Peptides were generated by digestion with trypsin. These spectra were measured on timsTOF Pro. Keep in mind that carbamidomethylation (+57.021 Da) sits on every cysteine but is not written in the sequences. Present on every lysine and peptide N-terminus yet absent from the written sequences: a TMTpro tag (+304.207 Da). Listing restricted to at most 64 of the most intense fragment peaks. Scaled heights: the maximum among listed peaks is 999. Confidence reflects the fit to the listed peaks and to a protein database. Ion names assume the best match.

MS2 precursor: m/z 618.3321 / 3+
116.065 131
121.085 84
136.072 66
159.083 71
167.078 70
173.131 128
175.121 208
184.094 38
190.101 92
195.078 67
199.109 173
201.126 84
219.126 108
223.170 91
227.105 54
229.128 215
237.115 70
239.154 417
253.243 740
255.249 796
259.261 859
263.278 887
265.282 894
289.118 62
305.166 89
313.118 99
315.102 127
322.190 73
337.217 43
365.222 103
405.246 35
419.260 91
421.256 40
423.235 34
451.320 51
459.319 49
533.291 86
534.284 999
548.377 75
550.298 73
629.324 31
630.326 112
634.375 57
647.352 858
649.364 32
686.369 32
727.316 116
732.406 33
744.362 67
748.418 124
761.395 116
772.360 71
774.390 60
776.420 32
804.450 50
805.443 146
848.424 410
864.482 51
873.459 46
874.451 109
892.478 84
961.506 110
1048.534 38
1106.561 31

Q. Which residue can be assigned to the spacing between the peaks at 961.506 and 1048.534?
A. Spacing 87.028 -> serine (S), residue mass 87.032.

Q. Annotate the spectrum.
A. 175.121 y1, 305.166 y2-NH3, 322.190 y2, 419.260 b1, 421.256 y3, 534.284 b2, 550.298 y4, 630.326 y5-NH3, 647.352 y5, 744.362 y6-NH3, 748.418 b4, 761.395 y6, 805.443 b5, 848.424 y7, 874.451 b6-H2O, 892.478 b6, 961.506 y8, 1048.534 y9

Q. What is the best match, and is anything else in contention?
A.
  NDITGSLSNPEVFR	confident, 99%

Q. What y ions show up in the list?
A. y1, y2, y3, y4, y5, y6, y7, y8 and y9.

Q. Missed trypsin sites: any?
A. It has none.

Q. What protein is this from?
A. Ribosyldihydronicotinamide dehydrogenase [quinone] (Nqo2, G3IEG3), residues 54 to 67.